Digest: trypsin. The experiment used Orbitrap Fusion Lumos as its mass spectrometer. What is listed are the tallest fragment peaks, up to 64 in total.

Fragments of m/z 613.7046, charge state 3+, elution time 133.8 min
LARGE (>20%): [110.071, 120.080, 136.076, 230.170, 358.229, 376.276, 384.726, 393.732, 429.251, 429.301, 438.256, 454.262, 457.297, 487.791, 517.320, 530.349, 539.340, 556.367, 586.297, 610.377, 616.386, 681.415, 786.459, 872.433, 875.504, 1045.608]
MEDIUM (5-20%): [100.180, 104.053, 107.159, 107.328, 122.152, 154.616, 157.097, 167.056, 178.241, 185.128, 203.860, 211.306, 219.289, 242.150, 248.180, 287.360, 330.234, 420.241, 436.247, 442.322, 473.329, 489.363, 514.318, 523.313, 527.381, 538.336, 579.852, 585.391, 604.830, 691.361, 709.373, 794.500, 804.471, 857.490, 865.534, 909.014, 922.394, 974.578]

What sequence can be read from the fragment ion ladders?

For the precursor at m/z 613.7046 in charge state 3+, the neutral mass is 1838.092 Da.

Starting from water plus a proton (19.018), the y series reads from the C-terminus:
y1 376.276: +357.258 = K(+229.16)
y2 539.340: +163.064 = Y
y3 610.377: +71.037 = A
y4 681.415: +71.038 = A
y5 794.500: +113.085 = L/I
y6 865.534: +71.034 = A
Subtracting the last y ion from MH+: 973.57 = an unresolved gap

The b-ion series, read from the N-terminus, with a start of 1.007 (one proton):
b? 517.320: +516.313 = possibly M + R, after taking off the terminal +229.16
b? 616.386: +99.066 = V
b? 804.471: +188.085 = possibly S + T
b? 875.504: +71.033 = A
b? 974.578: +99.074 = V
b? 1045.608: +71.030 = A

Result: <gap 516.313>V<gap 188.085>AVALAAYK[TMT6plex], incomplete where a mass is shown. Read L as L or I.

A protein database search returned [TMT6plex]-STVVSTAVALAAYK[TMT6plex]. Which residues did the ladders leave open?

516.313: [TMT6plex]-STV, 516.311 by calculation
188.085: ST, 188.080 by calculation
Its calculated mass is 1838.092 Da, and the precursor gives 1838.092.

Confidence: very strong, 99%
Explained peaks:
  376.276 y1
  539.340 y2
  610.377 y3
  681.415 y4
  794.500 y5
  865.534 y6
  517.320 b3
  616.386 b4
  804.471 b6
  875.504 b7
  974.578 b8
  1045.608 b9
  786.459 b6-H2O
  857.490 b7-H2O
  242.150 int. AVA
  136.076 immonium Y
  230.170 whole tag